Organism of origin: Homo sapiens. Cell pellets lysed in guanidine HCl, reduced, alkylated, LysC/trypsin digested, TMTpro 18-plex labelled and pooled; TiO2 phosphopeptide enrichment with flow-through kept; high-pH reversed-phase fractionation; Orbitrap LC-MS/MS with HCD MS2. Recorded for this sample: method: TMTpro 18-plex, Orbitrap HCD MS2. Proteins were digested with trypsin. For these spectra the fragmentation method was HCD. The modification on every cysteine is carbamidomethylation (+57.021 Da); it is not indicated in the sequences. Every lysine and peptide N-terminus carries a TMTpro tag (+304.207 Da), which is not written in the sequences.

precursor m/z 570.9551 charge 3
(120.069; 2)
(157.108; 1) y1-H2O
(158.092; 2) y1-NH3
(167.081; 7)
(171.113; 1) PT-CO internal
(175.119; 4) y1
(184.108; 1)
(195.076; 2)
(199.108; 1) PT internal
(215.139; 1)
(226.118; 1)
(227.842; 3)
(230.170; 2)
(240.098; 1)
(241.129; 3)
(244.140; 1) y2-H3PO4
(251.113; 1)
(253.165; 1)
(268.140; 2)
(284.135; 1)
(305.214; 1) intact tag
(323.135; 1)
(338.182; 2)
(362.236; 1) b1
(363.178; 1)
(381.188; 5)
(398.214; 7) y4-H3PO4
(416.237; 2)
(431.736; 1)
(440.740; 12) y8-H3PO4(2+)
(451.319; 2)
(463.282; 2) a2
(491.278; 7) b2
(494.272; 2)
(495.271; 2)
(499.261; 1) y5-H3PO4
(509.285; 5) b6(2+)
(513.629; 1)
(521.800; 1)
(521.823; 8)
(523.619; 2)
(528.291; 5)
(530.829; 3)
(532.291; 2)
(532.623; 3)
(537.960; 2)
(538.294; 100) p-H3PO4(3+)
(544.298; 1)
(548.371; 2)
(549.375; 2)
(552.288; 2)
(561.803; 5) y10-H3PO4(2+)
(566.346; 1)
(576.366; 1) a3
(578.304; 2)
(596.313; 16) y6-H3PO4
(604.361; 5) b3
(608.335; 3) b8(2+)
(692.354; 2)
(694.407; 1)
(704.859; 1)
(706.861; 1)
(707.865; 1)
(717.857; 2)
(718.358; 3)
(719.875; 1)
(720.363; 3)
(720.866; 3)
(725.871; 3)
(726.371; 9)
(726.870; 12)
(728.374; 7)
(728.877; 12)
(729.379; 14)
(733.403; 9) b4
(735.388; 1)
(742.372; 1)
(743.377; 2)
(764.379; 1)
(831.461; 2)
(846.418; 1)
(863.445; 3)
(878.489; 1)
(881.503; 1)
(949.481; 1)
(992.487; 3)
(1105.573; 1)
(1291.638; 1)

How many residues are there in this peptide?
Residue count: 12.

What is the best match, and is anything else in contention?
GEIEQRPTPGS(+79.97)R, probability 98%

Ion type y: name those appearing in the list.
y1.

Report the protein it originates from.
FERM, ARHGEF and pleckstrin domain-containing protein 1 (FARP1, Q9Y4F1), residues 2 to 13.